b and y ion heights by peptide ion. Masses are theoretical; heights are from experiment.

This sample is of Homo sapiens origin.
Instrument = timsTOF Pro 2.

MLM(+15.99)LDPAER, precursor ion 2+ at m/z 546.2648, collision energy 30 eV
304.162 100 y2
392.167 47 b3
472.251 66 y4
505.251 42 b4
587.278 35 y5
620.278 69 b5
700.362 61 y6
847.398 72 y7
960.482 63 y8

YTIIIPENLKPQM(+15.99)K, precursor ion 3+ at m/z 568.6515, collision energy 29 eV
265.118 64 b2
437.744 78 y7++
519.260 20 y4
550.792 90 y9++
604.370 56 b5
607.334 100 y10++
647.354 60 y5
663.876 69 y11++
705.903 52 b12++
720.418 76 y12++
770.942 33 y13++
1003.524 41 y8
1100.577 8 y9

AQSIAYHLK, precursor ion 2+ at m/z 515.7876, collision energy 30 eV
287.135 57 b3
397.256 25 y3
471.256 78 b5
560.319 21 y4
631.356 45 y5
744.440 48 y6
831.472 100 y7
884.462 24 b8

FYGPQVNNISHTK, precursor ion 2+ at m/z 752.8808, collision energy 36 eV
368.160 42 b3
385.219 49 y3
465.213 100 b4
472.251 68 y4
585.336 57 y5
593.272 47 b5
692.340 42 b6
699.378 38 y6
813.421 59 y7
912.490 65 y8
1040.548 13 y9
1137.601 23 y10
1194.623 51 y11
1357.686 39 y12

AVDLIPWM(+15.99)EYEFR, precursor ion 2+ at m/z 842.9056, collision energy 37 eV
286.140 100 b3
399.224 47 b4
451.230 34 y3
512.308 35 b5
1173.503 42 y8
1286.587 16 y9
1399.672 40 y10
1514.698 39 y11

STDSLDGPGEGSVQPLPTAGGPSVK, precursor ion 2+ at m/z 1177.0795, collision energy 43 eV
544.309 62 y6
615.346 100 y7
813.446 56 y9
1016.417 22 b11
1202.517 47 b13

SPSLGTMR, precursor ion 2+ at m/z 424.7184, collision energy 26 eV
272.124 7 b3
306.159 6 y2
385.208 8 b4
407.207 7 y3
464.229 56 y4
543.277 5 b6
577.313 14 y5
664.345 100 y6
674.318 3 b7
761.397 4 y7

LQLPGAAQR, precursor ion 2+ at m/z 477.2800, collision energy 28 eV
242.150 44 b2
355.234 54 b3
374.215 60 y3
445.252 34 y4
502.273 9 y5
599.326 100 y6
651.382 34 b7
712.410 59 y7
840.469 58 y8